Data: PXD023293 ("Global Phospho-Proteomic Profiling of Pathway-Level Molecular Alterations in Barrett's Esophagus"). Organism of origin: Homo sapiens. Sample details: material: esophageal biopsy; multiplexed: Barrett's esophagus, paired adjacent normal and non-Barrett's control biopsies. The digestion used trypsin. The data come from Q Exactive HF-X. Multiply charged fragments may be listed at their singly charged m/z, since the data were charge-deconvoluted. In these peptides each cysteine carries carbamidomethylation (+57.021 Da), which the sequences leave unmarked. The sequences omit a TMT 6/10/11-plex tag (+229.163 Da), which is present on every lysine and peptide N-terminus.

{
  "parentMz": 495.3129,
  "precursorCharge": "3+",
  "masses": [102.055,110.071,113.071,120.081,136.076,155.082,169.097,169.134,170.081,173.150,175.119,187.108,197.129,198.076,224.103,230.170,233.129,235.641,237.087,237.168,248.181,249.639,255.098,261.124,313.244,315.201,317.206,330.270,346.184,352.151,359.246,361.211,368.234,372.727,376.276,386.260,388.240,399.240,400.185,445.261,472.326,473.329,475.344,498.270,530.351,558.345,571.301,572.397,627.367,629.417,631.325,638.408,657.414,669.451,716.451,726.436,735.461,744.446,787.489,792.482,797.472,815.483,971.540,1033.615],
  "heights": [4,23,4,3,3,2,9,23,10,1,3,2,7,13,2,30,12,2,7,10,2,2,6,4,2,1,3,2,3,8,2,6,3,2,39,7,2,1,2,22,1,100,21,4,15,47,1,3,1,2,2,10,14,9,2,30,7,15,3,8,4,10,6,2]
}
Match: GTGIVSAPVPK
P(correct): 0.99
Modifications: only the fixed ones | Formula: C62[13C]8H120N14[15N]2O18 | Monoisotopic mass: 1482.9176 Da | Bond coverage: 9 of 10 | Source protein: Small ribosomal subunit protein uS5 (RPS2, P15880) | Protein positions: 201-211 | Protein's organism: Homo sapiens | Neutral mass: 1482.917 Da
Peak assignments: y(2) at 473.329; b(4) at 558.345; y(1) at 376.276; cleaved tag at 230.170; b(6)-H2O at 726.436; internal PV-CO at 169.134; b(3) at 445.261; b(6) at 744.446; a(4) at 530.351; b(5) at 657.414; b(7) at 815.483; y(2)^2+ at 237.168; internal AP at 169.097; y(4) at 669.451; internal PV at 197.129; b(7)-H2O at 797.472; y(3) at 572.397; a(7) at 787.489; a(5) at 629.417; y(1)-NH3 at 359.246; a(6) at 716.451; b(2) at 388.240; internal VS at 187.108